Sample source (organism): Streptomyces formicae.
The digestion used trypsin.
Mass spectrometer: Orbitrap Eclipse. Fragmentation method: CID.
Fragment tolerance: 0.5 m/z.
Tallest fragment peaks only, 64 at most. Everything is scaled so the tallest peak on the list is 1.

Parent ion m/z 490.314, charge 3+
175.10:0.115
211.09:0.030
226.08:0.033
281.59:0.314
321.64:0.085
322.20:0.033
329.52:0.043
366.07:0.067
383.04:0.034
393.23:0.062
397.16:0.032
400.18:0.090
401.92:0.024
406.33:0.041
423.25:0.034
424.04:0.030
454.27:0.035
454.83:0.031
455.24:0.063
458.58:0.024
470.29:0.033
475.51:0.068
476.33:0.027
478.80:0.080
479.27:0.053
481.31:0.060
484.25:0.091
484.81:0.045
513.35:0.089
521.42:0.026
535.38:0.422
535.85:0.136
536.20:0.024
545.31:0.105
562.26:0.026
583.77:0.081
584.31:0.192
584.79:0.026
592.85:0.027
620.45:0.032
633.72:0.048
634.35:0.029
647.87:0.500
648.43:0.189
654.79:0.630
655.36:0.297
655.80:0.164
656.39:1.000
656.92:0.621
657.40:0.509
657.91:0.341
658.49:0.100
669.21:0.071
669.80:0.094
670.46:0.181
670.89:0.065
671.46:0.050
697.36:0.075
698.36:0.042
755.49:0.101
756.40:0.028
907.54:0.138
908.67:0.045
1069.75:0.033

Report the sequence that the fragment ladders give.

With a charge of 3+, the precursor at m/z 490.314 amounts to 1467.920 Da as a neutral molecule.

y ions read from the C-terminal end; the starting point is water plus a proton (19.018):
y1 175.10: +156.08 = R
y3 400.18: +225.08 = a gap that fits P + Q (order open)
y4 513.35: +113.17 = L/I
y5 584.31: +70.96 = A
y6 697.36: +113.05 = L/I
y8 907.54: +210.18 = a gap that fits L/I + P (order open)
Step from the final y ion to the whole peptide (MH+): 561.39 = a gap that fits A + W, or C(+57.02) + P, or E + Q, or R + T, after taking off the terminal +304.21 (order open)

From the N-terminus, the b series, with one proton (1.007) as its origin:
b1 406.33: +405.32 = T with the terminal +304.21
b2 562.26: +155.93 = R
b? 1069.75: +507.49 = a gap of unknown composition
Difference between MH+ less water and the last b ion: 381.17 = a gap of unknown composition

Result: [TMTpro]-TR{210.18}LAL{225.08}R, incomplete where a mass is shown. L is written for L/I.

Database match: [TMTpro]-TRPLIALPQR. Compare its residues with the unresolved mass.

210.18: PL, 210.137 by calculation
225.08: PQ, 225.111 by calculation
The whole peptide comes to 1467.921 Da, against 1467.920 measured.

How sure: high, 99%
Peak assignments: 647.87 (b9(2+)), 535.38 (b7(2+)), 281.59 (b2(2+)), 584.31 (y5), 907.54 (y8), 175.10 (y1), 545.31 (b2-17), 755.49 (b4-17), 484.25 (parent-18(3+)), 400.18 (y3), 513.35 (y4), 583.77 (b8(2+)), 478.80 (b6(2+)), 697.36 (y6), 908.67 (y8 13C), 698.36 (y6 13C), 406.33 (b1), 454.27 (y8(2+)), 1069.75 (b7), 756.40 (b4-17 13C), 562.26 (b2)